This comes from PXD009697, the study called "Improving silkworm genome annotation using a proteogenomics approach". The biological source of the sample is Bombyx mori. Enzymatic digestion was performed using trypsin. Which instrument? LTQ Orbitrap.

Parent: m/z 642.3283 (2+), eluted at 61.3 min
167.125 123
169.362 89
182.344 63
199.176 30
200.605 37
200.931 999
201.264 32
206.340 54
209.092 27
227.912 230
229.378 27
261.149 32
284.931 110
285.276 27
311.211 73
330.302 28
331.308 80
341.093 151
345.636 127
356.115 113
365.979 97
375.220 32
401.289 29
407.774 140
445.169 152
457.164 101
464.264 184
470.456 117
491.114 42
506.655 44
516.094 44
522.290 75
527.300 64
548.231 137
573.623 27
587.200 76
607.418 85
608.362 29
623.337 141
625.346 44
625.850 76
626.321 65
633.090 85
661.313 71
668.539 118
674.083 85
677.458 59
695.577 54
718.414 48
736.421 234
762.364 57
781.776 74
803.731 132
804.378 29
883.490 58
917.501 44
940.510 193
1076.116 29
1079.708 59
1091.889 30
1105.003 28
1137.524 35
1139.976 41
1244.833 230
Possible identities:
1. N[+0.9840]DLGFLTFDLK - 0.99
Mods: deamidation on N1; Chemical formula: C60H90N12O19; Monoisotopic mass: 1282.6445 Da; Mass error: -1.9 ppm; Intensity explained: 18%; Cleavages seen: 7 of 10; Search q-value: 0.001; From protein: Signal peptidase complex subunit 3 (778464, Q1HQ14); Protein positions: 61-71; Organism: Bombyx mori; Measured neutral mass: 1282.642 Da; Stretches of unproven order: N1-D2, D9-K11
Explained peaks: 375.220 (y3+), 522.290 (y4+), 623.337 (y5+), 736.421 (y6+), 883.490 (y7+), 940.510 (y8+), 527.300 (y9++), 548.231 (b5+), 661.313 (b6+), 762.364 (b7+), 718.414 (y6-H2O+)